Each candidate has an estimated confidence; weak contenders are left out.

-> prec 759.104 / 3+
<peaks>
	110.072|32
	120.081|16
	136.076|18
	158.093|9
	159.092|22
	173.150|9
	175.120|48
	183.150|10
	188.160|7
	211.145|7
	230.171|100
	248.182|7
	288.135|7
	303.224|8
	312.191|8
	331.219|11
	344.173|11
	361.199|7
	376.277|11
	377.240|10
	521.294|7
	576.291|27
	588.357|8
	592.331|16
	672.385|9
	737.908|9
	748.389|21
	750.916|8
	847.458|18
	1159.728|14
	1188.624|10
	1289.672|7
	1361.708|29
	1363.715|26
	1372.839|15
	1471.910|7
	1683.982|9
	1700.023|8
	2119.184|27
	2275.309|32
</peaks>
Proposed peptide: (tmt)-FSGAPLK(tmt)VNVIDNTWR
Match confidence: 99%
PTMs: a TMT 6/10/11-plex tag on the N-terminus and a TMT 6/10/11-plex tag on K7
Chemical formula: C99[13C]8H169N25[15N]2O27
Theoretical neutral mass: 2274.2890 Da
Share of listed intensity explained: 54%
Source protein: Metaxin-3 (MTX3, Q5HYI7)
Protein's organism: Homo sapiens
Measured neutral mass: 2274.290 Da
Stretches of unproven order: S2-G3, P5-K7, V8-N9, I11-D12, N13-T14
Peak assignments:
<peaks>
	110.072|32 n/a
	120.081|16 immonium F
	136.076|18 n/a
	158.093|9 y(1)-NH3
	159.092|22 immonium W
	173.150|9 n/a
	175.120|48 y(1)
	183.150|10 n/a
	188.160|7 n/a
	211.145|7 n/a
	230.171|100 whole tag
	248.182|7 n/a
	288.135|7 n/a
	303.224|8 n/a
	312.191|8 n/a
	331.219|11 n/a
	344.173|11 y(2)-NH3
	361.199|7 y(2)
	376.277|11 n/a
	377.240|10 b(1)
	521.294|7 b(3)
	576.291|27 y(4)
	588.357|8 n/a
	592.331|16 b(4)
	672.385|9 n/a
	737.908|9 n/a
	748.389|21 n/a
	750.916|8 n/a
	847.458|18 n/a
	1159.728|14 b(7)
	1188.624|10 n/a
	1289.672|7 n/a
	1361.708|29 n/a
	1363.715|26 n/a
	1372.839|15 b(9)
	1471.910|7 b(10)
	1683.982|9 y(12)
	1700.023|8 b(12)
	2119.184|27 n/a
	2275.309|32 prec
</peaks>

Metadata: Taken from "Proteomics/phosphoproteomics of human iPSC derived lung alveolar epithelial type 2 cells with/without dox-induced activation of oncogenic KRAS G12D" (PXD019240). Taxon: Homo sapiens. Experimental condition: strain: iPSC line with NKX2-1 GFP and SFTPC tdTomato reporters; material: iPSC-derived alveolar epithelial type 2 cells; genotype: doxycycline-inducible KRAS G12D in AAVS1; extract: whole proteome; tmt mix: doxycycline vs vehicle. For digestion, trypsin was used. Measured on Q Exactive HF-X. Processing: isotope clusters collapsed and converted to charge 1; other peaks left as measured.